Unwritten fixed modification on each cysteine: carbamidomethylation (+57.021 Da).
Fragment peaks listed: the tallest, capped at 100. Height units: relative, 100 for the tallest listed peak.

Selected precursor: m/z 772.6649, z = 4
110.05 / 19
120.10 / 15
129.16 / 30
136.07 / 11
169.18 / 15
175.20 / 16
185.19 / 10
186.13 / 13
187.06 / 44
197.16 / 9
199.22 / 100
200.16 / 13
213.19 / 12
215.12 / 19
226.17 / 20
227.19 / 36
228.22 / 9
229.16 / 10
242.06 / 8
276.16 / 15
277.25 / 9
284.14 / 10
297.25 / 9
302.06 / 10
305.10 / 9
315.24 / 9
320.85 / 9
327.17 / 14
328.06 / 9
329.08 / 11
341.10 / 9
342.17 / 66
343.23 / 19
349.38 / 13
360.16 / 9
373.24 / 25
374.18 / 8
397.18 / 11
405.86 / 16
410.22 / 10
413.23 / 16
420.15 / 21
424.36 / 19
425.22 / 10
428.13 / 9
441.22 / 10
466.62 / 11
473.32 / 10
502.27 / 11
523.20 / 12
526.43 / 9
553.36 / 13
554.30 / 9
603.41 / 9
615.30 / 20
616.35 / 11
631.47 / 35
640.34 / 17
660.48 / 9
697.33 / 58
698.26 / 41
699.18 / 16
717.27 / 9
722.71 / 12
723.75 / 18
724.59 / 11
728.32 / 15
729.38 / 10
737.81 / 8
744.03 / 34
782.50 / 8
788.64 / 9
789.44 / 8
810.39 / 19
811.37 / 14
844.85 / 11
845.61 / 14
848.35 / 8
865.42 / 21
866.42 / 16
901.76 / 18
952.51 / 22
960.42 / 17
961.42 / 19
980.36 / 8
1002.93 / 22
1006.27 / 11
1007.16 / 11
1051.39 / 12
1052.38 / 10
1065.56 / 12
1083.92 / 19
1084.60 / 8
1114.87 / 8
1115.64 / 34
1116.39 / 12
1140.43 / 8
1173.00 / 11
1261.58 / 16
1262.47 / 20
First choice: FKDYVHGIPVYLIVHDNPGLLGSGAHLR
ID confidence: 90%
Mods: none; Calculated monoisotopic mass: 3086.6454 Da; Precursor error: -4.8 ppm; Share of listed intensity explained: 19%; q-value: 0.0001; Observed mass: 3086.630 Da; Order not fixed by the main ion series: F1-K2, D3-V5, H6-G7, P9-Y11, L12-N17, G19-L20, G24-L27
Matched peaks:
- 110.05: imm(H)
- 120.10: imm(F)
- 136.07: imm(Y)
- 175.20: y1
- 276.16: b2
- 327.17: b5++
- 373.24: b3-H2O
- 374.18: b3-H2O iso1
- 424.36: b7++
- 553.36: y5
- 640.34: y6
- 660.48: b11++
- 697.33: y7
- 722.71: y14++ or b19+++
- 810.39: y8
- 960.42: b8
- 980.36: y10
- 1006.27: b17++

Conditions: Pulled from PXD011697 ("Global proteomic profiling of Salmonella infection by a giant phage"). Sample organism: Salmonella phage SPN3US. Experimental condition: material: cells; medium: M9CA medium with glucose. Digestion was done with trypsin. The mass spectrometer used for acquisition was Orbitrap Fusion Lumos. Fragments were measured at unit resolution, so match them within 0.5 m/z.